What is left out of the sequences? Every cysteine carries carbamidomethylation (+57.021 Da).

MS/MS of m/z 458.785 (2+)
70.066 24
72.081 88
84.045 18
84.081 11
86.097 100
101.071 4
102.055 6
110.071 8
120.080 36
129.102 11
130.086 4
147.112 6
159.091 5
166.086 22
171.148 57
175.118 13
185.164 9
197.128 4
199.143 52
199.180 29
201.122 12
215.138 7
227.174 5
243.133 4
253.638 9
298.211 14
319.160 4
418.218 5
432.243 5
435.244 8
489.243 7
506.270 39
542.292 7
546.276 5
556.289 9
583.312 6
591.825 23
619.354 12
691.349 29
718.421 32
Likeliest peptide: VVVIPYAR - 0.99
PTMs: none; Monoisotopic mass: 915.5542 Da; Explained intensity: 60%; Bond coverage: 4 of 7; Source protein: Acetoacetyl-CoA synthetase (AACS, A0A671VLG2); Location: 238-245; Observed mass: 915.555 Da
Matched peaks:
70.066 24 immonium P
72.081 88 immonium V
84.045 18 unassigned
84.081 11 unassigned
86.097 100 immonium L/I
101.071 4 unassigned
102.055 6 unassigned
110.071 8 unassigned
120.080 36 unassigned
129.102 11 unassigned
130.086 4 unassigned
147.112 6 unassigned
159.091 5 unassigned
166.086 22 unassigned
171.148 57 a2
175.118 13 y1
185.164 9 unassigned
197.128 4 unassigned
199.143 52 b2
199.180 29 unassigned
201.122 12 unassigned
215.138 7 unassigned
227.174 5 unassigned
243.133 4 unassigned
253.638 9 y4(2+)
298.211 14 b3
319.160 4 unassigned
418.218 5 unassigned
432.243 5 unassigned
435.244 8 unassigned
489.243 7 y4-NH3
506.270 39 y4
542.292 7 unassigned
546.276 5 unassigned
556.289 9 unassigned
583.312 6 unassigned
591.825 23 unassigned
619.354 12 y5
691.349 29 unassigned
718.421 32 y6

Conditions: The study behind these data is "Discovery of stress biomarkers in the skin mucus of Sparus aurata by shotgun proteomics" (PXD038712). Taxonomy: Sparus aurata. Experimental condition: material: skin mucus; treatment: hypoxia. The protein sample was treated with trypsin for digestion. Instrument used: Q Exactive.